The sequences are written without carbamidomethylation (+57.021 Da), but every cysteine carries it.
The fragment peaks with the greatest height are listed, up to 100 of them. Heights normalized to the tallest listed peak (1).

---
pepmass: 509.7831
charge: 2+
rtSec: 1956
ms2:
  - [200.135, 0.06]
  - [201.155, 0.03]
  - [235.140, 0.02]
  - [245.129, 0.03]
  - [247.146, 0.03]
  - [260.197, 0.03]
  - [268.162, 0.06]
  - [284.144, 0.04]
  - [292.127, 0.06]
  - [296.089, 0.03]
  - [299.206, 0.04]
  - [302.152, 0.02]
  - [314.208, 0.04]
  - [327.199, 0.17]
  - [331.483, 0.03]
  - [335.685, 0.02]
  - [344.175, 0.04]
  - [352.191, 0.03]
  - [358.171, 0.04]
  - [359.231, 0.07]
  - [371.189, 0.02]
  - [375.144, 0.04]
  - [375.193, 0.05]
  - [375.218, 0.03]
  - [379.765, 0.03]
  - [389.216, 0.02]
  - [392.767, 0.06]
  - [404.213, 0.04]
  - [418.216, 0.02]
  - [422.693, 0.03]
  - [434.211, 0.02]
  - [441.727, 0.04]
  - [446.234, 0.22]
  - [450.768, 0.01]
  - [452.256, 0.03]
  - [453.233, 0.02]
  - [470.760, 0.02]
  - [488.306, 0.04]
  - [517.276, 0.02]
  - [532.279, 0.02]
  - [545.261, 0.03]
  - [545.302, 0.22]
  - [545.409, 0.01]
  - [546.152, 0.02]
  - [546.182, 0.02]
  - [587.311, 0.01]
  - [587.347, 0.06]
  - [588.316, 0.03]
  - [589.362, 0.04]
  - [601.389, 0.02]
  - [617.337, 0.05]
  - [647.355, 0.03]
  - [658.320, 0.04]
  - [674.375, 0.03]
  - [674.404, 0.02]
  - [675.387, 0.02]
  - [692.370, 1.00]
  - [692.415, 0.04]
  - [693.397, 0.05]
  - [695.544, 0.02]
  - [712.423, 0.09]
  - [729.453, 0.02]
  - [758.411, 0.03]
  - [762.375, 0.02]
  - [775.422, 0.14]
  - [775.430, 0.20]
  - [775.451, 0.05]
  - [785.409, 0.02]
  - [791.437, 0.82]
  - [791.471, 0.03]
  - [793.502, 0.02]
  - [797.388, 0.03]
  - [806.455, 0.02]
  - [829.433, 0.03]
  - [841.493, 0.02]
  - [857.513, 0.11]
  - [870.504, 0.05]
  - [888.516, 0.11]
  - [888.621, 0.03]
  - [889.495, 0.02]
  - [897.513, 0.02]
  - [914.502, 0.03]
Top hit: NLVFVAAER 0.99
Modified residues: none
Chemical formula: C46H75N13O13
Monoisotopic mass: 1017.5607 Da
Matched intensity: 49%
Bonds covered: 5 of 8
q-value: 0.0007
Organism: Caulobacter vibrioides
Residues whose order the peaks leave open: N1-L2, A7-R9
Identified fragments: 299.21 a3; 327.20 b3; 358.17 y3-NH3; 371.19 internal VAAE; 375.19 y3; 389.22 internal FVAA; 446.23 y4; 545.30 y5; 692.37 y6; 791.44 y7

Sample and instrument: Organism of origin: Caulobacter vibrioides NA1000. Experimental condition: strain: NA1000; medium: PYE. The proteins had been digested by trypsin. MS/MS acquired on timsTOF Pro.